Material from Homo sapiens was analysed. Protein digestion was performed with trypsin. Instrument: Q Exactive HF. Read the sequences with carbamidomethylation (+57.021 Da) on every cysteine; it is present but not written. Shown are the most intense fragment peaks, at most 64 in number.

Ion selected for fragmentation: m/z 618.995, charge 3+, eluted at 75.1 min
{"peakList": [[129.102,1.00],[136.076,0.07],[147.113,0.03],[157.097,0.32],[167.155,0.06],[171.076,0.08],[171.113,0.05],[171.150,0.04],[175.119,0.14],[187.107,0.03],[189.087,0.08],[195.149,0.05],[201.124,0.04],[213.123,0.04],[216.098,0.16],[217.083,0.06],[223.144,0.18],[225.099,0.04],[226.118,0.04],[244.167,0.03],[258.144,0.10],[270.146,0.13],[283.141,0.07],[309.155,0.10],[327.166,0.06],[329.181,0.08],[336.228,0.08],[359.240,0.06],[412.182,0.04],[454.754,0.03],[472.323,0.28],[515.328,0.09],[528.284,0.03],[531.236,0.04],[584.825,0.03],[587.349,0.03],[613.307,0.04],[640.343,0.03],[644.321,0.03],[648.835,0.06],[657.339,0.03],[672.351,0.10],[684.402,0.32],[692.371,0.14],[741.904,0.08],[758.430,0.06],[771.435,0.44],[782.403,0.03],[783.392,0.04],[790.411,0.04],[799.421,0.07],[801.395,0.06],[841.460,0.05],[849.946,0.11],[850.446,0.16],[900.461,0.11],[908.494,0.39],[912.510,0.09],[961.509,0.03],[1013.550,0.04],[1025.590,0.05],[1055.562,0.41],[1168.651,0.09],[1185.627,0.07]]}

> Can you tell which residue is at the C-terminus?
Arginine (R).

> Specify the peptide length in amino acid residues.
17 residues long.

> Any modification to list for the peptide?
Yes. The peptide carries the following: formylation on S4.

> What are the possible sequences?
{"GVTS[Formyl]VSQIFHSPDLAIR": 0.85}

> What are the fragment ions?
129.102 is a2; 157.097 is b2; 175.119 is y1; 187.107 is internal-VS; 189.087 is internal-TS[Formyl]-CO; 201.124 is internal-VT; 216.098 is internal-SQ; 217.083 is internal-TS[Formyl]; 225.099 is internal-HS; 258.144 is b3; 329.181 is internal-SQI; 359.240 is y3; 454.754 is y8²⁺; 472.323 is y4; 528.284 is y9²⁺; 584.825 is y10²⁺; 587.349 is y5; 640.343 is y11-NH3²⁺; 684.402 is y6; 692.371 is y12²⁺; 741.904 is y13²⁺; 771.435 is y7; 782.403 is b8-H2O; 783.392 is b8-NH3; 790.411 is y14-H2O²⁺; 799.421 is y14²⁺; 849.946 is y15²⁺; 850.446 is y15²⁺ M+1; 908.494 is y8; 1055.562 is y9; 1168.651 is y10

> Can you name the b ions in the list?
b2 and b3.

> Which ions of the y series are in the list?
y1, y3, y4, y5, y6, y7, y8, y9, y10, y12, y13, y14 and y15.

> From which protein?
Plasma protease C1 inhibitor (SERPING1, P05155), residues 217 to 233.